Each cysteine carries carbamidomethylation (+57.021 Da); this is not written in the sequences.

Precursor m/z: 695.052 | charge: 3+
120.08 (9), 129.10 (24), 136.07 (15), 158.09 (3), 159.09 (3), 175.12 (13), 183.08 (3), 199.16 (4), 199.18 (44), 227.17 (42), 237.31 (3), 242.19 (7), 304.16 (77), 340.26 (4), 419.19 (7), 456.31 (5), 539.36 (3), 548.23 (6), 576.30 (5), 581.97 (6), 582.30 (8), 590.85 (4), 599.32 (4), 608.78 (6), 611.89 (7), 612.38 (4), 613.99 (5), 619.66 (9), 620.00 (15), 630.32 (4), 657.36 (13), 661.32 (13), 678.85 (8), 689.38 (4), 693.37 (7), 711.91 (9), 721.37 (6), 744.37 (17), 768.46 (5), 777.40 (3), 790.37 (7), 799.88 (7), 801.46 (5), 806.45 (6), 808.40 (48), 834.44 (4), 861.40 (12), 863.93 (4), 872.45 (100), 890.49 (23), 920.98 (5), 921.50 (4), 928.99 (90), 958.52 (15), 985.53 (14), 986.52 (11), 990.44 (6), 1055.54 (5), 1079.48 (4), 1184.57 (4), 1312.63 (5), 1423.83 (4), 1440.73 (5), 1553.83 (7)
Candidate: LLIKQVRELEAELEDER - 0.99
Modified residues: none
Explained intensity: 75%
Bonds covered: 13 of 16
Protein's organism: Homo sapiens
Neutral mass: 2082.134 Da
Order taken from the database: V6-L9
Peak labels:
y1-NH3+ 158.09
y1+ 175.12
a2+ 199.18
b2+ 227.17
internal IK 242.19
y2+ 304.16
b3+ 340.26
y3+ 419.19
y4+ 548.23
y14+++ 581.97
y14+++ isotope 582.30
b10++ 611.89
y15+++ 619.66
y15+++ isotope 620.00
y16+++ 657.36
y5+ 661.32
precursor-NH3+++ 689.38
b12++ 711.91
y12++ 744.37
b13++ 768.46
y6+ 790.37
y13-NH3++ 799.88
y13++ 808.40
y7+ 861.40
y14-NH3++ 863.93
y14++ 872.45
b15++ 890.49
y15++ 928.99
y16++ 985.53
y8+ 990.44

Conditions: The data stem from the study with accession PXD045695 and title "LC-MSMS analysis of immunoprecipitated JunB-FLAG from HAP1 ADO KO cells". Sample organism: Homo sapiens. Sample conditions: strain: HAP1; material: cells; genotype: ADO knockout, transfected with JUNB-FLAG plasmid; health: chronic myelogenous leukemia derived cell line; treatment: non-targeting control siRNA; dose: 25 nM siRNA; medium: IMDM; extract: JUNB-FLAG immunoprecipitation (Flag-Trap), Arg-C digest. Instrument: Orbitrap Eclipse, HCD.